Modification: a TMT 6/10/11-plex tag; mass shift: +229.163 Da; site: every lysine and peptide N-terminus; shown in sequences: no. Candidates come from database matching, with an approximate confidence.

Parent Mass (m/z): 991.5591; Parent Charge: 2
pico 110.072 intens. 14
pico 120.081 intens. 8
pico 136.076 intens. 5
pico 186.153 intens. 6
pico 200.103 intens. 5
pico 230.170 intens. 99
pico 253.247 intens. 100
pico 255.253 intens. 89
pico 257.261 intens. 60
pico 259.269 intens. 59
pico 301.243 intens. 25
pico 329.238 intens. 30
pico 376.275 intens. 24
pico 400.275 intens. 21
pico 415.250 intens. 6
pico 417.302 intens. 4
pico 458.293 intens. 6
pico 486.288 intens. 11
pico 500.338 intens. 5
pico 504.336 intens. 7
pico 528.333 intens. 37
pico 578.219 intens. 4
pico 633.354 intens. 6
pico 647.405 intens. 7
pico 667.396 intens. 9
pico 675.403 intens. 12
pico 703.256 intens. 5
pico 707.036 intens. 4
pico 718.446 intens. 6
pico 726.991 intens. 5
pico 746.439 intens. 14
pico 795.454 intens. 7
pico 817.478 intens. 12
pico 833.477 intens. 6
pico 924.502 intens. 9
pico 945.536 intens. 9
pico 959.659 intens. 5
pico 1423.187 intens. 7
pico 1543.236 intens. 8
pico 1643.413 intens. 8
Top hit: VAQFAAQLEQYQK, firm, 99%
Mods: only the fixed ones | Theoretical neutral mass: 1981.1039 Da | Precursor error: -0.1 ppm | Explained intensity: 45% | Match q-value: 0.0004 | Precursor neutral mass: 1981.104 Da
Fragment assignments:
| m/z | ion |
|---|---|
| 120.081 | F immonium |
| 136.076 | Y immonium |
| 230.170 | tag ion |
| 301.243 | a1 |
| 329.238 | b1 |
| 376.275 | y1 |
| 400.275 | b2 |
| 500.338 | a3 |
| 504.336 | y2 |
| 528.333 | b3 |
| 647.405 | a4 |
| 667.396 | y3 |
| 675.403 | b4 |
| 718.446 | a5 |
| 746.439 | b5 |
| 795.454 | y4 |
| 817.478 | b6 |
| 924.502 | y5 |
| 945.536 | b7 |

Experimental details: Source species: Lathyrus oleraceus subsp. oleraceus. The sample: material: seed protein isolate. The sample was digested using trypsin. Tandem mass spectra were obtained on Q Exactive.